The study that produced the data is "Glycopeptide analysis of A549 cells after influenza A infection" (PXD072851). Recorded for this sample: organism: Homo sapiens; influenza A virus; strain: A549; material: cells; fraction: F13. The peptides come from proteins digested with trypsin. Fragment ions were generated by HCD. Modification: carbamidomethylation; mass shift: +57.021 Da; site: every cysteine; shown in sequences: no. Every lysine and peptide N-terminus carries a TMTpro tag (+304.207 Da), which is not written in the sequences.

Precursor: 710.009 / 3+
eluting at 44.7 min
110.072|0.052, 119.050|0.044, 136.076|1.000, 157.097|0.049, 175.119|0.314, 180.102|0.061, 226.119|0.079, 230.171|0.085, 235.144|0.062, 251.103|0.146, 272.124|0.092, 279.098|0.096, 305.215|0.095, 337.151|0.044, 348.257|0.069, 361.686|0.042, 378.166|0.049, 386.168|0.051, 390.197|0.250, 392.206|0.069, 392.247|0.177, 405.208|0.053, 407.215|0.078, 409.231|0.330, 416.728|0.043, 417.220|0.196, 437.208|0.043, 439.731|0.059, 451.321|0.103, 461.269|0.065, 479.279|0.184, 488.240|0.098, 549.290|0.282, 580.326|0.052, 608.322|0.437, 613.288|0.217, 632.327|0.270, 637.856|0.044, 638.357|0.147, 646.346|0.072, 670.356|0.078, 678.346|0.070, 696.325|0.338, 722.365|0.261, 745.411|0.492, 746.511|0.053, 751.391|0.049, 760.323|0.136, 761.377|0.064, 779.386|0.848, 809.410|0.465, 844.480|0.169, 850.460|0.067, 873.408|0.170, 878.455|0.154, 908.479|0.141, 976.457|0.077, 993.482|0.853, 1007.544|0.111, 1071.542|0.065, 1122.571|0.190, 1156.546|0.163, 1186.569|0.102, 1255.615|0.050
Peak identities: 175.119: y1 | 409.231: y3 | 613.288: y5 | 760.323: y6 | 873.408: y7 | 437.208: y7^2 | 392.247: b1 | 479.279: b2 | 608.322: b3 | 722.365: b4 | 779.386: b5 | 878.455: b6 | 993.482: b7 | 1156.546: b8 | 1255.615: b9 | 392.206: y3-NH3 | 549.290: y5-CH4SO | 696.325: y6-CH4SO | 809.410: y7-CH4SO | 405.208: y7-CH4SO^2 | 908.479: y8-CH4SO | 1071.542: y9-CH4SO | 1186.569: y10-CH4SO | 461.269: b2-H2O | 761.377: b5-H2O | 976.457: b7-NH3 | 580.326: a3 | 751.391: a5 | 850.460: a6 | 157.097: internal-GV | 251.103: internal-DY-CO | 272.124: internal-GVD | 279.098: internal-DY | 378.166: internal-VDY | 386.168: internal-NGVD | 417.220: internal-VIM[Oxidation]G | 110.072: H immonium | 136.076: Y immonium | 305.215: whole tag
Top candidate: SSENGVDYVIM[Oxidation]GM[Oxidation]PHR
Confidence: 99%
Modified residues: oxidation on M11 and oxidation on M13
Calculated monoisotopic mass: 2127.0050 Da
Explained intensity: 74%
Taxon: Homo sapiens
Precursor neutral mass: 2127.005 Da
Order taken from the database: G12-M13, P14-H15